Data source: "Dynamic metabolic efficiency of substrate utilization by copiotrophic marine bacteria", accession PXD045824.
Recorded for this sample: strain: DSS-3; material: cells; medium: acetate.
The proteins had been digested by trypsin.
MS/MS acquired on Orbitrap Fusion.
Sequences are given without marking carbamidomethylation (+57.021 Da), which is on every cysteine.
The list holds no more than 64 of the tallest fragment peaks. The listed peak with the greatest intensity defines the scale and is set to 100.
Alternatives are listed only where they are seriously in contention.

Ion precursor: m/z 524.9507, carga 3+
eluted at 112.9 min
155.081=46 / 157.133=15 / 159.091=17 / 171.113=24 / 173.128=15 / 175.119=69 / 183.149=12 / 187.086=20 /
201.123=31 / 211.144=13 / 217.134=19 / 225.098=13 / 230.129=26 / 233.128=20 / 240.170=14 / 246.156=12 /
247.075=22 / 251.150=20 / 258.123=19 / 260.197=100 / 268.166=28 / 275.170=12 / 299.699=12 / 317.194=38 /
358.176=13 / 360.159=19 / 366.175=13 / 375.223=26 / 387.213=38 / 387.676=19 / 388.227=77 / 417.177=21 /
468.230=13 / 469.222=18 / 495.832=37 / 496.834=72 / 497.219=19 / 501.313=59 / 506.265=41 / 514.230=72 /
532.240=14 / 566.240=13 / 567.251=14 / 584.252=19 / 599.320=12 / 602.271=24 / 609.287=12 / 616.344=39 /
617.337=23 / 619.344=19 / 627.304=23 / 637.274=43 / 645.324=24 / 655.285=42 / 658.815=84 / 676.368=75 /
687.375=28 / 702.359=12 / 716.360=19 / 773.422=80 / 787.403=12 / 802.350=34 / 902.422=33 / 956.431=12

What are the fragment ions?
y1 = 175.119 | y2 = 246.156 | y3 = 317.194 | y4 = 388.227 | y5 = 501.313 | y6 = 616.344 | y7 = 687.375 | b2 = 171.113 | b3 = 268.166 | y6-NH3 = 599.320 | a3 = 240.170 | internal-PPY = 358.176 | internal-PPYSS = 532.240 | internal-PPYSSL = 645.324

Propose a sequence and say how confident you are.
GLPPYSSLAADLAAAR, confident
Likely interfering peptide: MDLHSAFPGIMDLK/3 at m/z 525.60, with b2 = 247.075 | y2 = 260.197 | b3 = 360.159 | y3 = 375.223 | b4 = 497.219 | y4 = 506.265 | b5 = 584.252 | y5 = 619.344 | b6 = 655.285 | y6 = 676.368 | y7 = 773.422 | b7 = 802.350 | b9 = 956.431